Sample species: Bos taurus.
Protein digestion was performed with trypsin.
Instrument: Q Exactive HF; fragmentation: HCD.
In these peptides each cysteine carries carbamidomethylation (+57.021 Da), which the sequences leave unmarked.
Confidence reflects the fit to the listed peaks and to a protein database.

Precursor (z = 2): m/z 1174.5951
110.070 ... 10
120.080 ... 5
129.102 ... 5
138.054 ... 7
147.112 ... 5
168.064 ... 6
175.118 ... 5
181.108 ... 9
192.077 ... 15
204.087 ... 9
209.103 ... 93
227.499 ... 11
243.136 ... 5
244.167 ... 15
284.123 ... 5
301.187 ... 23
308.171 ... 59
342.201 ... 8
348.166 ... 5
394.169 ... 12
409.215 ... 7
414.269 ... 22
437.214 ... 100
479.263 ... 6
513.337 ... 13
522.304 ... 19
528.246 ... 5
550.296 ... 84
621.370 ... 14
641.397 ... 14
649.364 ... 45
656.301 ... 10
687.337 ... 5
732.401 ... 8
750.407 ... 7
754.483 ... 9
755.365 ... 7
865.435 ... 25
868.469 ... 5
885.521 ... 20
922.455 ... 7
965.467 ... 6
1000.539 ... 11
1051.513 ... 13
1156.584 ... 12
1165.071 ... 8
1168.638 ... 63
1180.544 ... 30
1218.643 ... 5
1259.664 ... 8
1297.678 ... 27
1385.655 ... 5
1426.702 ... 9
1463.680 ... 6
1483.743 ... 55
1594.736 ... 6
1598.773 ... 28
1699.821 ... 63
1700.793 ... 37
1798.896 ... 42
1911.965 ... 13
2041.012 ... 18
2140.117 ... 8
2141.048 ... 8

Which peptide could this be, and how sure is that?
AHVEIVTDGEEPADMIQVLGPK 99%

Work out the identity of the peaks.
- b4, 437.214
- b2, 209.103
- b5, 550.296
- y16, 1699.821
- y11, 1168.638
- b3, 308.171
- y14, 1483.743
- b6, 649.364
- y17, 1798.896
- b11, 1180.544
- y15, 1598.773
- y12, 1297.678
- b8, 865.435
- y3, 301.187
- y4, 414.269
- y8, 885.521
- a5, 522.304
- y19, 2041.012
- y2, 244.167
- y6, 641.397
- a6, 621.370
- b10, 1051.513
- y18, 1911.965
- y5, 513.337
- y9, 1000.539
- imm H, 110.070
- a2, 181.108
- y7, 754.483
- y13, 1426.702
- internal VEI, 342.201
- b7-18, 732.401
- b9, 922.455
- b7, 750.407
- internal HVEI, 479.263
- b14, 1463.680
- internal PADMI, 528.246
- y1, 147.112
- internal PAD, 284.123
- y1-18, 129.102